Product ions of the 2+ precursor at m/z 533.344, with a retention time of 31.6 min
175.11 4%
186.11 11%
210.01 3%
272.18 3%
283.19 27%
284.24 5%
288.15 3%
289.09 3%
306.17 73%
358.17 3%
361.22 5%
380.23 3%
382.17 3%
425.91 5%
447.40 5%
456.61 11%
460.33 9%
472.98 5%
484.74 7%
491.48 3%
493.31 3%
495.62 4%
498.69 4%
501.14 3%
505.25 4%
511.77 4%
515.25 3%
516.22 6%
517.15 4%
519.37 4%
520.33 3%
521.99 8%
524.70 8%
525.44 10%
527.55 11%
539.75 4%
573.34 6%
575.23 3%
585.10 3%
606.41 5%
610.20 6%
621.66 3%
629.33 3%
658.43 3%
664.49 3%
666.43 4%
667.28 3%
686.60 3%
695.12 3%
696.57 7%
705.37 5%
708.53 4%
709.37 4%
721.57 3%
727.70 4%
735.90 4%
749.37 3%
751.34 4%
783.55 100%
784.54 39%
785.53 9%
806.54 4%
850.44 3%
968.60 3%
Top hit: PGKPLLVSVR, very strong, 99%
Modified residues: none
Calculated mass: 1064.6706 Da
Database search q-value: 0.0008
Observed mass: 1064.673 Da
Cleavage: one end was not made by the enzyme
Order not fixed by the main ion series: S8-V9
Peaks accounted for: 783.55 -> y7, 784.54 -> y7 M+1, 283.19 -> b3, 456.61 -> y8++, 460.33 -> y4, 573.34 -> y5, 606.41 -> b6, 361.22 -> y3, 175.11 -> y1, 968.60 -> y9, 380.23 -> b4, 493.31 -> b5

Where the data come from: Sample from Cutibacterium granulosum DSM 20700. Digested with trypsin. Note that the data were acquired on Orbitrap Fusion Lumos with CID fragmentation. The fragment scans are low resolution (about ±0.5 m/z).